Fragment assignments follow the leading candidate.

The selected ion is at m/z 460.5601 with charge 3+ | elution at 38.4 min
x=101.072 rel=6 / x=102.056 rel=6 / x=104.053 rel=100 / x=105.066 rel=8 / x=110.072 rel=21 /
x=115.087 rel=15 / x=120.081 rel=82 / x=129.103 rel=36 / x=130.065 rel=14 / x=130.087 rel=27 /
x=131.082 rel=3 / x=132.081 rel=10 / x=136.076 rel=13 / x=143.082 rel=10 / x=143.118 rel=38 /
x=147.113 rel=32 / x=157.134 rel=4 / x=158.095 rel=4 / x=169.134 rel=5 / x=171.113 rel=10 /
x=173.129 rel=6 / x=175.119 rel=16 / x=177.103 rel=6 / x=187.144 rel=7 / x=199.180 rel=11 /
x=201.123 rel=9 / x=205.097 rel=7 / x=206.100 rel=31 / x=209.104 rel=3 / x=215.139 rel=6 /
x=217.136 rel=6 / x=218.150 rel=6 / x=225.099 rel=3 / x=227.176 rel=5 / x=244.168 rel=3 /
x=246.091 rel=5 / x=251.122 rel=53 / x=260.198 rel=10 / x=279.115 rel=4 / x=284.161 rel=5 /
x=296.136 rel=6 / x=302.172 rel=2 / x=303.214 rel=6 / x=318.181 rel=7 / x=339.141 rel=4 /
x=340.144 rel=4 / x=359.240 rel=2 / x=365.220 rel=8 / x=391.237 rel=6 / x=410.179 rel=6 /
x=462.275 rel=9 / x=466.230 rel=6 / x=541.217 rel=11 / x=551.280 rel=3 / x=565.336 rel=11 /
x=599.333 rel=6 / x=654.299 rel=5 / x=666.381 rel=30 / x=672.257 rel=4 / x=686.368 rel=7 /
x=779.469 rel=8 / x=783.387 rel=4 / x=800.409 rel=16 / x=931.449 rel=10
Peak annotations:
147.113 y1
260.198 y2
391.237 y3
462.275 y4
599.333 y5
686.368 y6
800.409 y7
931.449 y8
466.230 y8 2+
551.280 y10 2+
279.115 b2
129.103 y1-H2O
130.087 y1-NH3
783.387 y7-NH3
251.122 a2
143.118 int. GL-CO
171.113 int. GL
177.103 int. FG-CO
205.097 int. FG
209.104 int. HA
225.099 int. SH
246.091 int. MN
296.136 int. SHA
318.181 int. FGL
339.141 int. NSH
340.144 int. HAM
410.179 int. NSHA
104.053 imm. M
110.072 imm. H
120.081 imm. F
Ranked matches:
1) MFGLMNSHAMLK: very strong
Mods: none | Molecular formula: C60H98N16O15S3 | Theoretical neutral mass: 1378.6560 Da | Precursor mass error: +1.8 ppm | Explained intensity: 64% | Bonds covered: 9 of 11 | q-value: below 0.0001 | From protein: Basement membrane-specific heparan sulfate proteoglycan core protein (Hspg2, Q05793) | Protein positions: 2481-2492 | Organism: Mus musculus | Measured neutral mass: 1378.658 Da | Residues whose order the peaks leave open: M1-F2, G3-L4

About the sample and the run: This one is from Mus musculus. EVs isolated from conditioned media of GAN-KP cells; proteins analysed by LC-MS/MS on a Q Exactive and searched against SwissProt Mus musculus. Experimental condition: strain: GAN-KP gastric cancer cells; material: extracellular vesicles from conditioned medium. Digestion enzyme: trypsin. Acquisition was done on Q Exactive.